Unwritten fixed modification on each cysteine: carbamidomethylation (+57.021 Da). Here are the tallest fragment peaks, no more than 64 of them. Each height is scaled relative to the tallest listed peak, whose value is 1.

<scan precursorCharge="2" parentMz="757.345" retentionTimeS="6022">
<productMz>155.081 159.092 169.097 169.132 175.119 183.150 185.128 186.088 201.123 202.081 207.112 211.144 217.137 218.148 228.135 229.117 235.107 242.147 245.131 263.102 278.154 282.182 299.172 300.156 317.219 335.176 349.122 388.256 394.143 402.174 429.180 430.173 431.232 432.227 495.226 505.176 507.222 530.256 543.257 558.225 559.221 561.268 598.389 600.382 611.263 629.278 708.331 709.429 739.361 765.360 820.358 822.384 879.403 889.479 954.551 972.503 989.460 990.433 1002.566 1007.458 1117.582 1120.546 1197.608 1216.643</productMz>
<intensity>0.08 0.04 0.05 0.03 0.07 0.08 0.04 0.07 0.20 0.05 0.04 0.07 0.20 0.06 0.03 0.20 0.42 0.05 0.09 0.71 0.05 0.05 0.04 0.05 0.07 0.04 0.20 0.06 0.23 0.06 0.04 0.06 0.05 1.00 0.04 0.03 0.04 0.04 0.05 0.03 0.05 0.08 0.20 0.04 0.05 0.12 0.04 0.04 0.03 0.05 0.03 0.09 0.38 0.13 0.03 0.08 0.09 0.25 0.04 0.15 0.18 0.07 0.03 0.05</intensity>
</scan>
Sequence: N[Deamidated]FMIQGGGFEPGMK
P(correct): 99%
Calculated mass: 1512.6741 Da | Bonds covered: 11 of 13 | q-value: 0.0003 | Protein match: Peptidyl-prolyl cis-trans isomerase (ppiB, Q1LPF8) | Location: 49-62 | Organism: Cupriavidus metallidurans | Residues the ladder does not order: N1-F2, M13-K14
Marked peaks: int(PG) (155.081), int(QG) (186.088), int(MI-CO) (217.137), a2+ (235.107), int(MI) (245.131), b2+ (263.102), y2+ (278.154), int(IQG) (299.172), y3+ (335.176), b3+ (394.143), y4+ (432.227), y10-H2O++ (495.226), b4+ (507.222), y5-H2O+ (543.257), y5+ (561.268), y6+ (708.331), y7+ (765.360), y8+ (822.384), y9+ (879.403), y10-H2O+ (989.460), y10-NH3+ (990.433), y10+ (1007.458), y11+ (1120.546)

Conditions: The sample is from Cupriavidus metallidurans CH34. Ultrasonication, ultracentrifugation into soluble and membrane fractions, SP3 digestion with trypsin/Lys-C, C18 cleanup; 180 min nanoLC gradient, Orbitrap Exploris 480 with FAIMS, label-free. Recorded for this sample: medium: Tris-buffered mineral salt medium with sodium gluconate. The proteins underwent trypsin digestion. Fragment spectra were generated by HCD and measured on Orbitrap Exploris 480.